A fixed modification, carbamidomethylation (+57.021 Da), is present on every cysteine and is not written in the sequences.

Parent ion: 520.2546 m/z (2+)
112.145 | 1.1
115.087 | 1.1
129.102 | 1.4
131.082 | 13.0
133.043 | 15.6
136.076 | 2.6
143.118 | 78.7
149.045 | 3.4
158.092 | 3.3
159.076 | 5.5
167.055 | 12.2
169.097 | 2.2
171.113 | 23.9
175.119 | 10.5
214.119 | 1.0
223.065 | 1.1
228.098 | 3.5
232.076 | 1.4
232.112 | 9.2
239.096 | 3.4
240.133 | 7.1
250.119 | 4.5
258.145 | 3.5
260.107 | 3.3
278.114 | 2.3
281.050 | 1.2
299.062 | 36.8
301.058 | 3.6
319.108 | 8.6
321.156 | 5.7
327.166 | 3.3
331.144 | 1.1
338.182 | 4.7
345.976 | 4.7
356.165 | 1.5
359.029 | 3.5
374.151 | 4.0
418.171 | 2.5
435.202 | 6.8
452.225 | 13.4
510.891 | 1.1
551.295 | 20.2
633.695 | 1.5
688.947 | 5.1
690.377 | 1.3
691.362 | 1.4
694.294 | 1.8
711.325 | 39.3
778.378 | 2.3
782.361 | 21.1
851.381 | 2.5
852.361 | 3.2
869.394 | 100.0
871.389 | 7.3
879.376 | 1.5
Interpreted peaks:
y7: 869.394
a2: 143.118
y5: 711.325
b2: 171.113
y6: 782.361
y4: 551.295
immonium C(cam): 133.043
y3: 452.225
internal SA-CO: 131.082
y1: 175.119
internal CV-CO: 232.112
internal SAC: 319.108
b3-H2O: 240.133
y7 2+: 435.202
y2-NH3: 321.156
internal SA: 159.076
y2: 338.182
internal NY-CO: 250.119
internal CVN: 374.151
b3: 258.145
y1-NH3: 158.092
internal CV: 260.107
y7-NH3: 852.361
immonium Y: 136.076
y7-H2O: 851.381
internal NY: 278.114
y5-NH3: 694.294
y5 2+: 356.165
internal AC: 232.076
internal ACV: 331.144
internal VN: 214.119
Call: AVSACVNYR
Estimated confidence: confident, 99%
PTMs: only the fixed ones
Molecular formula: C43H70N14O14S
Precursor error: +2.9 ppm
Intensity explained: 80%
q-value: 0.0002
Source protein: Iron-containing alcohol dehydrogenase (TPE_1963, S5ZP92)
Residues: 110-118
Observed mass: 1038.495 Da

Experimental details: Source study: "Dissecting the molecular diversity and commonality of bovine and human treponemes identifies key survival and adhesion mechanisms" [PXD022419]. Sample conditions: organism: Treponema pedis; material: cell pellet. Proteolysis was carried out with trypsin. Instrument for these spectra: Q Exactive.